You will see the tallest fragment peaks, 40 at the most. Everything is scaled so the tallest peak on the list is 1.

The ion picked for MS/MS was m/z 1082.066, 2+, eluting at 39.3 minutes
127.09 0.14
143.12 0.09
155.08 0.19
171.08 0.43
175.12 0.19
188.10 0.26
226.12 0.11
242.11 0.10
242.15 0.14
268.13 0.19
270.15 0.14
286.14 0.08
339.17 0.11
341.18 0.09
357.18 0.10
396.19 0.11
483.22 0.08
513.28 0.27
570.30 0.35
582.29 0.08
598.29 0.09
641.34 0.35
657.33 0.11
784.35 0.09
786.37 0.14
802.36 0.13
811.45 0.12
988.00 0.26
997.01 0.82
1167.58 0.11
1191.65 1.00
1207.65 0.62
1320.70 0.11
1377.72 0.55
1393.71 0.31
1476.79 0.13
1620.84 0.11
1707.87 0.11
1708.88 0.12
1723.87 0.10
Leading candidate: GLP[+15.9949]GVSGSVGEP[+15.9949]GP[+15.9949]LGIAGPP[+15.9949]GAR
Probability correct: 35%
Next best: n/a
Precursor neutral mass: 2162.117 Da
Peaks accounted for:
mz,ion
127.09,internal GP-CO
143.12,a2
155.08,internal GP
171.08,internal P[+15.9949]G
175.12,y1
226.12,internal AGP
242.11,internal P[+15.9949]GA
242.15,internal GIA
268.13,internal GPP[+15.9949]
270.15,internal P[+15.9949]GV
286.14,internal VGE
339.17,internal AGPP[+15.9949]
341.18,b4
357.18,internal P[+15.9949]GVS
513.28,y5
570.30,y6
641.34,y7
811.45,y9
988.00,y22-H2O^2
997.01,y22^2
1207.65,y13
1393.71,y15
1723.87,y19

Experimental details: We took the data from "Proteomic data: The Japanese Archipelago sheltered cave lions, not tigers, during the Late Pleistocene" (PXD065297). Large felid subfossils from the Japanese Archipelago, long assumed to be tigers, were examined by ancient DNA, palaeoproteomics and radiocarbon dating to resolve their identity. Palaeoproteomics checked ancient bone peptides for lion- or tiger-diagnostic variants, using reference proteomes generated from bones of a modern museum lion and tiger; these runs are the modern reference specimens. The sample: organism: Panthera leo; material: bone; setting: modern museum specimen; extract: ammonium bicarbonate extraction, trypsin digestion. The enzyme used for digestion was trypsin. The fragmentation method was HCD, and the measurements were made on Orbitrap Exploris 480.